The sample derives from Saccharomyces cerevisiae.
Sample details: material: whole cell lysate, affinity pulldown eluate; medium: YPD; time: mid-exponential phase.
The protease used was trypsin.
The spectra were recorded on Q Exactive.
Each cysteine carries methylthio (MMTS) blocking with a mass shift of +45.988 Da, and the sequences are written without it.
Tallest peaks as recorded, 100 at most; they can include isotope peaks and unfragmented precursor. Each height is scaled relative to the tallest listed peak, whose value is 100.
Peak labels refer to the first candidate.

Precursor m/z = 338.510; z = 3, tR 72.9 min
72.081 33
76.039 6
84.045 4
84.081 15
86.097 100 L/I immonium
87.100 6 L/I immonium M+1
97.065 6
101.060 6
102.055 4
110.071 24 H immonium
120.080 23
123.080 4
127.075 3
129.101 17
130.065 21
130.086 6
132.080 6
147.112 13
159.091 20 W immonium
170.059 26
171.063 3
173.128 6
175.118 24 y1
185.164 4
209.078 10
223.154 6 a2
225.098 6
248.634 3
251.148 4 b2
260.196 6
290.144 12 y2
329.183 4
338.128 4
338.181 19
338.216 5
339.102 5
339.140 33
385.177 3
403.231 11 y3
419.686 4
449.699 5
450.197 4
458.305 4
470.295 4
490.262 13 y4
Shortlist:
1. HISWSIDR: 98%
Monoisotopic mass: 1012.5090 Da; Explained intensity: 40%; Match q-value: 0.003; Protein: Phospholipid-transporting ATPase accessory subunit CDC50 (CDC50, P25656); Residues: 221-228